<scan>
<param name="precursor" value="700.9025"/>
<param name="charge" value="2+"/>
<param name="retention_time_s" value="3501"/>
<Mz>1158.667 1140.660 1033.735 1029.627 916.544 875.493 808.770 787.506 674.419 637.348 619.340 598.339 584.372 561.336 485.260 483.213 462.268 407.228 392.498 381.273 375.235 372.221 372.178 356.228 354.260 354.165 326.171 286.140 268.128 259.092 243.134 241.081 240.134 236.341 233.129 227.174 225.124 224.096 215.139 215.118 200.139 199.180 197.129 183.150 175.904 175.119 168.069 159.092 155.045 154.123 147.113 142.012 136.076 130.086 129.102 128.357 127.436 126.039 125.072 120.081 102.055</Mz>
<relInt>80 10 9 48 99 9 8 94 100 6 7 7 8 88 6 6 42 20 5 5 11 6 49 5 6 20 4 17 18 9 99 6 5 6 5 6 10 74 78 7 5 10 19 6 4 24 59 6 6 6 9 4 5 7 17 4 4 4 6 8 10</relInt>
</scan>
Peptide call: LEELELLVSSLR - 99%
PTMs: none; Elemental formula: C62H109N15O21; Monoisotopic mass: 1399.7922 Da; Explained intensity: 68%; Cleavages seen: 9 of 11; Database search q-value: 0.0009; Protein match: Tenascin (Tnc, Q80YX1); Taxon: Mus musculus
Fragment annotation:
102.055,Imm-E
175.119,y1
199.180,LL-CO internal
215.139,a2
225.124,b2-H2O
227.174,LL internal
241.081,EE-H2O internal
243.134,b2
259.092,EE internal
354.165,b3-H2O
372.178,b3
375.235,y3
462.268,y4
485.260,b4
561.336,y5
674.419,y6
787.506,y7
916.544,y8
1029.627,y9
1140.660,y10-H2O
1158.667,y10

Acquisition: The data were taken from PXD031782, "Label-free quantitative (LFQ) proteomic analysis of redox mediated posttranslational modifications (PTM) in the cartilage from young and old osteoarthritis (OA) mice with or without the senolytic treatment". Sample origin: Mus musculus. Recorded for this sample: strain: C57BL/6; material: knee joint cartilage; health: osteoarthritis (anterior cruciate ligament transection). Cleaved with trypsin. Instrument | Q Exactive HF.